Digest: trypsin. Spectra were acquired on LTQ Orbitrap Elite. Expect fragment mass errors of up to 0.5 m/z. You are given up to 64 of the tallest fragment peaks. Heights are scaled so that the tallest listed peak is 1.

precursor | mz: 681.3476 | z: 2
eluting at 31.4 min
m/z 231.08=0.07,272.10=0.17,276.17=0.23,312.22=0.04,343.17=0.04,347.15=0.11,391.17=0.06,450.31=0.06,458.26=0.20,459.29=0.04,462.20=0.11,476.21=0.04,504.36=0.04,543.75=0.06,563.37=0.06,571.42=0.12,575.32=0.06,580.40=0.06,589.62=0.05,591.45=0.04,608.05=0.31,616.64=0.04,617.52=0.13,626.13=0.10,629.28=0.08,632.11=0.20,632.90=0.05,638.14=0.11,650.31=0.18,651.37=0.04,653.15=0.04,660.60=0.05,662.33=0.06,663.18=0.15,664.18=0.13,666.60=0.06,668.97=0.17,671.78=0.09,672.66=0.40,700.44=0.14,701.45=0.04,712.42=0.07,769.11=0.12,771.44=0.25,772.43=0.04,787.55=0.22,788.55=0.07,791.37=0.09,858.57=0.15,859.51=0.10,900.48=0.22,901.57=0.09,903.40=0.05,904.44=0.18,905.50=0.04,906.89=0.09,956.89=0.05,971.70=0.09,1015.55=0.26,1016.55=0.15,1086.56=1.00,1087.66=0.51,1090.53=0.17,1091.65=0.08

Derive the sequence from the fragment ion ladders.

The 2+ precursor at m/z 681.3476 corresponds to a neutral mass of 1360.681 Da.

y fragments, read from the C-terminus, starting with one water and one proton (19.018):
y2 272.10: +253.08 = a gap that could be P + R
y3 458.26: +186.16 = W
y4 571.42: +113.16 = L/I
y5 700.44: +129.02 = E
y6 771.44: +71.00 = A
y7 900.48: +129.04 = E
y8 1015.55: +115.07 = D
y9 1086.56: +71.01 = A
MH+ - last y ion: 275.13 = a gap that could be C(+57.02) + D, or F + K/Q, or K/Q + M(+15.99)

b series | from N-terminus | start H+ (1.007):
b2 276.17: +275.16 = a gap that could be C(+57.02) + D, or F + K/Q, or K/Q + M(+15.99)
b3 347.15: +70.98 = A
b4 462.20: +115.05 = D
b6 662.33: +200.13 = a gap that could be A + E, or L/I + S, or T + V
b7 791.37: +129.04 = E
b8 904.44: +113.07 = L/I
b9 1090.53: +186.09 = W
What remains between the final b ion and the whole peptide (MH+, less water)? 253.15 = a gap that could be P + R

So far the sequence reads [gap 275.16]ADEAELW[gap 253.08], with masses in place of the unread parts. Leu and Ile weigh the same, so both are written L.

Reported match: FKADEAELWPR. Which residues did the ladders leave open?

275.16 = FK (calculated 275.163)
253.08 = PR (calculated 253.154)
Total: 1360.678 Da calculated, 1360.681 Da from the precursor.

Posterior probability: 99%
Annotated peaks:
y2	272.10
y3	458.26
y4	571.42
y5	700.44
y6	771.44
y7	900.48
y8	1015.55
y9	1086.56
y9 2+	543.75
y10 2+	608.05
b2	276.17
b3	347.15
b4	462.20
b6	662.33
b7	791.37
b8	904.44
b9	1090.53
a5	563.37
parent-H2O 2+	672.66
y3 M+1	459.29
y5 M+1	701.45
y6 M+1	772.43
y7 M+1	901.57
b8 M+1	905.50
y8 M+1	1016.55
y9 M+1	1087.66
b9 M+1	1091.65